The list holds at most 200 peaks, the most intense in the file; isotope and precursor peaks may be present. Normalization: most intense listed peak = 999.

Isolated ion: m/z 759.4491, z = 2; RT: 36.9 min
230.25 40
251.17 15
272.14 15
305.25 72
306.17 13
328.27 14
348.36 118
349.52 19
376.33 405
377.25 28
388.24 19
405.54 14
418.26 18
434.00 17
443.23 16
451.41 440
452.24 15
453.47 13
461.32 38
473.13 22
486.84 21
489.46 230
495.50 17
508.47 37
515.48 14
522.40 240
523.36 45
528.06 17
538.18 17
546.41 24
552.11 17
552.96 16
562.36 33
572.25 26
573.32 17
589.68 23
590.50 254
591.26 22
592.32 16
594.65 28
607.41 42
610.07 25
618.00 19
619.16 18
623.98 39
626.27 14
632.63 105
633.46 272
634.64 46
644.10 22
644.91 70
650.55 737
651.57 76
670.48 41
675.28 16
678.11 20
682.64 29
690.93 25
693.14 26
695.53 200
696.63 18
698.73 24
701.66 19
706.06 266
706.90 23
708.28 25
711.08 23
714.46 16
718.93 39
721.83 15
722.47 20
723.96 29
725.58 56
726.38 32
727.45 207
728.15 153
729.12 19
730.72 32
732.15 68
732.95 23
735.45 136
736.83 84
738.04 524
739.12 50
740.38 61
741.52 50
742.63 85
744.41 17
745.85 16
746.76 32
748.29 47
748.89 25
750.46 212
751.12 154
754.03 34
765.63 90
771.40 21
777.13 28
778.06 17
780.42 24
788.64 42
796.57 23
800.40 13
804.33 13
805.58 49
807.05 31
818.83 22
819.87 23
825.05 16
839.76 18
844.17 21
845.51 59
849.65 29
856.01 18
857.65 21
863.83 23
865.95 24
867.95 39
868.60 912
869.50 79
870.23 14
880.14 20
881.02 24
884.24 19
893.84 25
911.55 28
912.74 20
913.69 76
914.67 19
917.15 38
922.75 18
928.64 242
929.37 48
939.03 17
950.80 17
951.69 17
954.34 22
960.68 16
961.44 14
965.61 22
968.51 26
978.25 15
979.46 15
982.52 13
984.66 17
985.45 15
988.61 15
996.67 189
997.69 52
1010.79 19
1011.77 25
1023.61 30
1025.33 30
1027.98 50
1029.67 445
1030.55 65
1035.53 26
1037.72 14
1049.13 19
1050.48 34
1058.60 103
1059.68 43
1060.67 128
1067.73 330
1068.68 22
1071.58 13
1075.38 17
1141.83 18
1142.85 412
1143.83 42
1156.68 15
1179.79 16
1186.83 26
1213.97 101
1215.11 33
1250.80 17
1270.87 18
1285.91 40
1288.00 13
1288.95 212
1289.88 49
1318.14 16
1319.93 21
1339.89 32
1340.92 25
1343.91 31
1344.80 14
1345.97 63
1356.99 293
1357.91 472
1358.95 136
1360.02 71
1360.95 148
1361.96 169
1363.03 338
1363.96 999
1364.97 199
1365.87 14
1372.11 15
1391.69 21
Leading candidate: [+304.2071]-ALTYDQAK[+304.2071]
Confidence: 0.99
Modifications: a TMTpro tag on the N-terminus and a TMTpro tag on K8
Error: +5.9 ppm
Source protein: Replication factor C subunit 1 (RFC1, P35251)
Residues the ladder does not order: none
Explained peaks: a1 (348.36); b1 (376.33); b1 iso1 (377.25); y1 (451.41); y1 iso1 (452.24); b2 (489.46); y2 (522.40); y2 iso1 (523.36); b3 (590.50); y3-NH3 (633.46); y3-NH3 iso1 (634.64); y3 (650.55); y3 iso1 (651.57); a4 (725.58); parent-H2O 2+ (750.46); y4 (765.63); b5 (868.60); b5 iso1 (869.50); y5-NH3 (911.55); y5-NH3 iso1 (912.74); y5 (928.64); b6 (996.67); b6 iso1 (997.69); y6 (1029.67); y6 iso1 (1030.55); b7 (1067.73); b7 iso1 (1068.68); y7 (1142.85); y7 iso1 (1143.83)

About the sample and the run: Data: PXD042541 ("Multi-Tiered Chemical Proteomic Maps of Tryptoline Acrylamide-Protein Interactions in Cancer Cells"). Material from Homo sapiens was analysed. The study maps protein targets of stereochemically defined, alkyne-tagged tryptoline acrylamide electrophiles (stereoprobes) in human cancer cells. It combines protein-directed and cysteine-directed activity-based protein profiling of compound-treated cells. Each run appears to combine several compound treatments in one multiplexed sample. Sample details: strain: Ramos; material: cells. The digest was prepared with trypsin. These are CID spectra. MS2 resolution: low (0.5 m/z tolerance).